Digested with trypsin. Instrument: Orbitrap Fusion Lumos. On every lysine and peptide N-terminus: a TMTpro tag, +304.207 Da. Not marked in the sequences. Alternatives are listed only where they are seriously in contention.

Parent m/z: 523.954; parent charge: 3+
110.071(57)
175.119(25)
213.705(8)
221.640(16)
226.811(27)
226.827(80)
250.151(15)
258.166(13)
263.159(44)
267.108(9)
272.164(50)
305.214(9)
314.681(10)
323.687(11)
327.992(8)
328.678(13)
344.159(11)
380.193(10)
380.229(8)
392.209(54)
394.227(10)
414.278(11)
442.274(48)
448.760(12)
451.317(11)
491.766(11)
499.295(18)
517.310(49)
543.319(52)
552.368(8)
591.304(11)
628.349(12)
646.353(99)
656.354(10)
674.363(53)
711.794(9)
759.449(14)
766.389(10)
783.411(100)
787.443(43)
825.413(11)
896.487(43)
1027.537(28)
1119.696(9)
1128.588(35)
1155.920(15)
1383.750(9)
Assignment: HTMIHEQITR (0.99)
Modifications: only the fixed ones
Calculated mass: 1568.8418 Da
Matched intensity: 77%
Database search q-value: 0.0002
Peak annotations:
m/z 110.07: Imm-H
m/z 175.12: y1
m/z 221.64: b1 2+
m/z 250.15: y4-H2O 2+
m/z 263.16: b2-H2O 2+
m/z 267.11: internal-HE
m/z 272.16: b2 2+
m/z 305.21: intact tag
m/z 328.68: b3-H2O 2+
m/z 380.19: internal-IHE
m/z 392.21: y6 2+
m/z 394.23: b4 2+
m/z 414.28: a1
m/z 442.27: b1
m/z 499.30: y4-H2O
m/z 517.31: y4
m/z 543.32: b2
m/z 591.30: b7 2+
m/z 646.35: y5
m/z 656.35: b3-H2O
m/z 674.36: b3
m/z 759.45: a4
m/z 766.39: y6-NH3
m/z 783.41: y6
m/z 787.44: b4
m/z 896.49: y7
m/z 1027.54: y8
m/z 1128.59: y9